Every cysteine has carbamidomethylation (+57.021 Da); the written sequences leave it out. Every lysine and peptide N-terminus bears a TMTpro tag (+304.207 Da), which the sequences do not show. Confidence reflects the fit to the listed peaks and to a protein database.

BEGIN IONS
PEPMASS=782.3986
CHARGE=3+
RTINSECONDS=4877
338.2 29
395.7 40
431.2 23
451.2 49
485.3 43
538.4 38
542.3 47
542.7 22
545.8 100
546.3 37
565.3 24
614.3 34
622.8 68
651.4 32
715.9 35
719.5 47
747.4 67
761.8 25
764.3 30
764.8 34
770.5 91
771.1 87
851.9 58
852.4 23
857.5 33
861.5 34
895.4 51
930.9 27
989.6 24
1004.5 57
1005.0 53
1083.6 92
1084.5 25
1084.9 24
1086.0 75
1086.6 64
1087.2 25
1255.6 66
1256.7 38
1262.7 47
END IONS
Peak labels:
338.2	y2+ +YR
485.3	y3+ +F
614.3	y4+ +E
1083.6	y9+
542.3	y9++
1255.6	y11+ +GD
719.5	b4+
861.5	b6+ +AA
431.2	b6++
989.6	b7+ +Q
1262.7	b10+ +TGD
715.9	b12++ +PA
930.9	b16++
1004.5	b17++ +F
1086.0	b18++ +Y
565.3	b9-H2O++
857.5	b15-H2O++
1084.5	y9+ M+1
1256.7	y11+ M+1
First choice: DLSVAAQTGDPASTLEFYR (high, 90%)
Modified residues: only the fixed ones | Bonds covered: 10 of 18 | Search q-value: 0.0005 | Protein: Alpha-glucosidase (KY5_2226, A0A291Q728) | Protein positions: 444-462 | Measured neutral mass: 2344.174 Da

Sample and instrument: This sample is of Streptomyces formicae origin. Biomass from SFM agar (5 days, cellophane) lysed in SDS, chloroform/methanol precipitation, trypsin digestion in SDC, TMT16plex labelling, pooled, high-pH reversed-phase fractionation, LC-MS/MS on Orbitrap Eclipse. The sample: material: whole-cell biomass; medium: SFM agar; time: 5 days growth. Cleaved with trypsin. The fragmentation method was CID, and the measurements were made on Orbitrap Eclipse. The fragment scans are low resolution (about ±0.5 m/z).